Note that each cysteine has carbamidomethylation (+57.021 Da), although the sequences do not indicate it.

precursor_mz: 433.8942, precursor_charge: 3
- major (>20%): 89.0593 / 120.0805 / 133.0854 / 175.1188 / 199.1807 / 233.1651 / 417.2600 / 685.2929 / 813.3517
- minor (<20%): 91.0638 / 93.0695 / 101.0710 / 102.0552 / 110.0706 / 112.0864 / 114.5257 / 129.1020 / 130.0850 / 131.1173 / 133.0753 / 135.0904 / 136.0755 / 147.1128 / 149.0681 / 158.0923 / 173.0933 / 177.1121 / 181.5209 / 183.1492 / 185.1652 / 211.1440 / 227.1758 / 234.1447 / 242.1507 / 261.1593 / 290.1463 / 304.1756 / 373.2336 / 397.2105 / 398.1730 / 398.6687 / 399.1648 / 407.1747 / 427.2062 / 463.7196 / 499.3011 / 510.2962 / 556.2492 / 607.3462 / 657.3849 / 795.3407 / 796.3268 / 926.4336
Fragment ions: 175.12 [y1 +R], 290.15 [y2 +D], 427.21 [y3 +H], 556.25 [y4 +E], 685.29 [y5 +E], 813.35 [y6 +Q], 407.17 [y6 2+], 926.43 [y7 +L], 463.72 [y7 2+], 261.16 [b2 +FL], 158.09 [y1-NH3], 795.34 [y6-H2O], 796.33 [y6-NH3], 398.17 [y6-H2O 2+], 398.67 [y6-NH3 2+], 233.17 [a2], 199.18 [int LL-CO], 227.18 [int LL], 242.15 [int LQ], 101.07 [imm. Q], 102.06 [imm. E], 110.07 [imm. H], 112.09 [imm. R-NH3], 120.08 [imm. F]
Likeliest peptide: FLLLQEEHDR (confidence 0.99)
Chemical formula: C58H90N16O18; Bonds covered: 8 of 9; Taxon: Toxoplasma gondii; Order not fixed by the main ion series: F1-L2

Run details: The sample derives from Toxoplasma gondii ME49. Sample conditions: strain: ME49; extract: in-gel tryptic digest. The proteins were cleaved with trypsin. These spectra were measured on Orbitrap Eclipse.